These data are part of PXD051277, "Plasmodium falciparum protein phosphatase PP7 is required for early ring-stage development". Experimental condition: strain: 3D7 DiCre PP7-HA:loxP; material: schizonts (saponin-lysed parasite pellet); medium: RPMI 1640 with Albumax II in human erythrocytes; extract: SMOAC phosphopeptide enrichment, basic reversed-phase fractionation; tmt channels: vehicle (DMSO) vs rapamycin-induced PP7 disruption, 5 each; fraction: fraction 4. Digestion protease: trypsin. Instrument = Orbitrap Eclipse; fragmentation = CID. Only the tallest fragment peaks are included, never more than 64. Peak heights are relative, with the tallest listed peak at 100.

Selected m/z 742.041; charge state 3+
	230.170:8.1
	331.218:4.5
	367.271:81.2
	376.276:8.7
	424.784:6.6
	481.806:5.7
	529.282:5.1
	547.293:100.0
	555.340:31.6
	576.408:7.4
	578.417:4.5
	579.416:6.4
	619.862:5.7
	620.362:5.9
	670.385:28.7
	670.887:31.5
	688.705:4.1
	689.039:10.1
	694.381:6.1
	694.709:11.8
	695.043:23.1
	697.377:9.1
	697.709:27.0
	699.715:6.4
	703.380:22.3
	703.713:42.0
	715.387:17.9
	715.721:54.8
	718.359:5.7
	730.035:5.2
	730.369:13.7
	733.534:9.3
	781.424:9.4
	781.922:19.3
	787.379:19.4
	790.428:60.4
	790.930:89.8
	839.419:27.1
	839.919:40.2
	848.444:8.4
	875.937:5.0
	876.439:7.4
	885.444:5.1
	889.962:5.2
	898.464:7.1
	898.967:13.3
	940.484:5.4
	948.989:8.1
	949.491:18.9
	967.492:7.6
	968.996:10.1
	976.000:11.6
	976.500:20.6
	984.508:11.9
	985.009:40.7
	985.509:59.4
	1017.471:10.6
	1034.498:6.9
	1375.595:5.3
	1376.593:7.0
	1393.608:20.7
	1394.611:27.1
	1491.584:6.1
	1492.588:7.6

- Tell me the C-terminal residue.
  Lysine, i.e. K.

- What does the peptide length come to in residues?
  It has 13 residues.

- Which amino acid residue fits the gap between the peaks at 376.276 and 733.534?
  Here the gap is 357.258, a match for lysine (K) with a TMT 6/10/11-plex tag with its residue mass of 357.258.

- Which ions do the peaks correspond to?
  230.170 intact tag | 331.218 b1 | 367.271 y2²⁺ | 376.276 y1 | 424.784 y3²⁺ | 481.806 y4²⁺ | 529.282 b3-H2O | 547.293 b3 | 555.340 y5²⁺ | 619.862 y6²⁺ | 620.362 y6²⁺ iso1 | 670.385 y7²⁺ | 670.887 y7²⁺ iso1 | 718.359 b5 | 733.534 y2 | 787.379 b6-H3PO4 | 790.428 y10-H3PO4²⁺ | 790.930 y10-H3PO4²⁺ iso1 | 839.419 y10²⁺ | 839.919 y10²⁺ iso1 | 875.937 b12-H3PO4²⁺ | 876.439 b12-H3PO4²⁺ iso1 | 898.464 y12-H3PO4²⁺ | 898.967 y12-H3PO4²⁺ iso1 | 1017.471 b8-H3PO4 | 1393.608 b11-H3PO4 | 1394.611 b11-H3PO4 iso1 | 1491.584 b11 | 1492.588 b11 iso1

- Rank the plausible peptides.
  - (tmt)-TTDGNS(ph)TEFNDK(tmt)K(tmt), confident, 98%

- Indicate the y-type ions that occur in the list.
  y1, y2, y3, y4, y5, y6, y7 and y10.

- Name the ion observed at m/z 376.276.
  The ion at m/z 376.276 is y1, corresponding to the last residue (K), charge 1+.